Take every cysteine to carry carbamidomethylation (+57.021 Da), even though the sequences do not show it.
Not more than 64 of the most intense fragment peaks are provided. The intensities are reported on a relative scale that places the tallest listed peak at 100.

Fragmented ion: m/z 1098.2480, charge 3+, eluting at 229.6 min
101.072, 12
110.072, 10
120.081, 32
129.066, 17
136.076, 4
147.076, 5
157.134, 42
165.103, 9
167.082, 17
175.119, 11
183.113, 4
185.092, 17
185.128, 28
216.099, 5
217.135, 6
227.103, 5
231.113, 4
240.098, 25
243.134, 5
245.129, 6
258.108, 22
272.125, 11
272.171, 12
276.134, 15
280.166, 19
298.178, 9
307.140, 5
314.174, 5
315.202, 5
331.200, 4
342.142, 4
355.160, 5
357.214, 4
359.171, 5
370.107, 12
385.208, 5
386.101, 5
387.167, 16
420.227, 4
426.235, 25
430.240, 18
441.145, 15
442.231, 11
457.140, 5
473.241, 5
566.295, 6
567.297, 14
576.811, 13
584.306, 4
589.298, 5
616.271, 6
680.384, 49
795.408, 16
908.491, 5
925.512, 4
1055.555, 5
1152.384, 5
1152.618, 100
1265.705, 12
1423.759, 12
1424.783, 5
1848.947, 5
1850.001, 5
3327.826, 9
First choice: AIEQFQTEN[Deamidated]GVLLPSLQSALPFLDLHGTPR
Assignment confidence: 0.45
Lower-ranked matches: AIEQFQTENGVLLPSLQSALPFLDLHGTPR picked at isotope +1 0.25; AIEQFQTENGVLLPSLQ[Deamidated]SALPFLDLHGTPR 0.25; AIEQFQ[Deamidated]TENGVLLPSLQSALPFLDLHGTPR 0.05
Matched peaks (top candidate): y1 175.119, y2 272.171, y4 430.240, y5 567.297, y6 680.384, y7 795.408, y8 908.491, y9 1055.555, y10 1152.618, y10^2 576.811, y11 1265.705, y13 1423.759, b2 185.128, b3 314.174, b4 442.231, b5 589.298, a2 157.134, int. PS-H2O 167.082, int. PS 185.092, int. QS 216.099, int. PF-CO 217.135, int. EQ-H2O 240.098, int. IE 243.134, int. PF 245.129, int. EQ 258.108, int. N[Deamidated]GV 272.125, int. QF 276.134, int. LPS-H2O 280.166, int. LPS 298.178, int. N[Deamidated]GVL 385.208, int. PSLQ 426.235, int. PFLD 473.241, int. PSLQSA 584.306, imm(Q) 101.072, imm(H) 110.072, imm(F) 120.081

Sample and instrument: Sampled organism(s): Homo sapiens. Sample details: strain: HUVEC (primary human umbilical vein endothelial cells); material: endothelial cells; treatment: interleukin 1-beta; extract: nuclear protein fraction; method: label-free DDA, Q Exactive. Digestion protease: trypsin. How were the ions fragmented? By HCD.